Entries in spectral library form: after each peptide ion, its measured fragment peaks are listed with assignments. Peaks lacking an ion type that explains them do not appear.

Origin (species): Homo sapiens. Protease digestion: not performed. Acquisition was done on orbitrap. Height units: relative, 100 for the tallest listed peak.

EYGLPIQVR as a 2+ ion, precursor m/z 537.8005
136.0760 34 Y immonium
158.0927 7 y1-NH3
175.1193 26 y1
265.1190 24 a2
275.1033 29 b2-H2O
339.2037 9 internal PIQ
350.1352 5 b3
402.2462 8 y3
515.3340 7 y4
595.3593 7 y5-NH3
612.3839 100 y5
782.4892 27 y7
Assignment confidence: 0.99

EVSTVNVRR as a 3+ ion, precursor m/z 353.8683
161.0925 7 internal ST-CO
171.0768 3 internal ST-H2O
175.1194 22 y1
189.0874 7 internal ST
201.1239 17 a2
211.1082 3 b2-H2O
272.6702 5 y4++
413.2629 4 y3-NH3
430.2885 3 y3
527.3058 24 y4-NH3
544.3329 7 y4
626.3748 16 y5-NH3
643.4011 31 y5
726.4371 3 y6-H2O
727.4232 3 y6-NH3
744.4523 33 y6
813.4713 9 y7-H2O
831.4807 100 y7
930.5512 5 y8
Assignment confidence: 0.99

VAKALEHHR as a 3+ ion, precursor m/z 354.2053
143.1183 11 a2
171.1131 6 b2
175.1194 45 y1
225.1230 6 y3++
312.1786 13 y2
449.2386 22 y3
578.2805 26 y4
691.3654 39 y5
762.4023 100 y6
890.4960 12 y7
Assignment confidence: 0.99